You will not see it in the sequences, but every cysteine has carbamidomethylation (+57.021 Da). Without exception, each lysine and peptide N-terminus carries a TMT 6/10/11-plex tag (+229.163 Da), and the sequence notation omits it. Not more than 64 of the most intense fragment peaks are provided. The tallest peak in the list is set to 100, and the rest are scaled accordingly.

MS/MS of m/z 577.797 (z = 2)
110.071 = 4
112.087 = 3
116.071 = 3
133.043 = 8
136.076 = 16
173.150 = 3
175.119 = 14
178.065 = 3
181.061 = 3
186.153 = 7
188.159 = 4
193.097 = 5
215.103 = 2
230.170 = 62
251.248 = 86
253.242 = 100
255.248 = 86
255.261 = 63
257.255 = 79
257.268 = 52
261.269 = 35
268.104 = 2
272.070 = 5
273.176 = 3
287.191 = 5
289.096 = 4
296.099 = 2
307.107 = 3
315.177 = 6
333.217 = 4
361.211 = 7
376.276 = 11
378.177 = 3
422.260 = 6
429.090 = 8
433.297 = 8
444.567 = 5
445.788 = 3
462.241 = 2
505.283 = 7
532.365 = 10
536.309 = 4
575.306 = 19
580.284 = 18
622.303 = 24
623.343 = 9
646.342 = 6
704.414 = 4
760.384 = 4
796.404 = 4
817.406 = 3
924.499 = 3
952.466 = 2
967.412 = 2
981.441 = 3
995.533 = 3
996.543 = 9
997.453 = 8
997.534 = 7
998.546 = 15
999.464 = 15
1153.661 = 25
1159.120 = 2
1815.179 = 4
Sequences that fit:
1. MVDANGYR, probability 0.90
Formula: C46[13C]4H80N13[15N]O15S | Calculated mass: 1153.5753 Da | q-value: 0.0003 | Neutral mass: 1153.579 Da
Fragment assignments: [(112.087, "Imm-R-NH3"), (136.076, "Imm-Y"), (175.119, "y1"), (230.170, "cleaved tag"), (333.217, "a1"), (361.211, "b1"), (378.177, "y3-NH3"), (575.306, "b3"), (580.284, "y5"), (646.342, "b4"), (760.384, "b5"), (817.406, "b6")]

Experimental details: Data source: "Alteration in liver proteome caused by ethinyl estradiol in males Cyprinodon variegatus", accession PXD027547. The origin of the sample is Cyprinodon variegatus. Recorded for this sample: run type: fraction series; material: liver; sex: male; TMT mix: 5 ethinyl estradiol 100 ng/L pools and 5 solvent control (DMSO) pools; time: 7 days exposure. Digestion of the proteins employed trypsin. Instrument | LTQ Orbitrap Elite.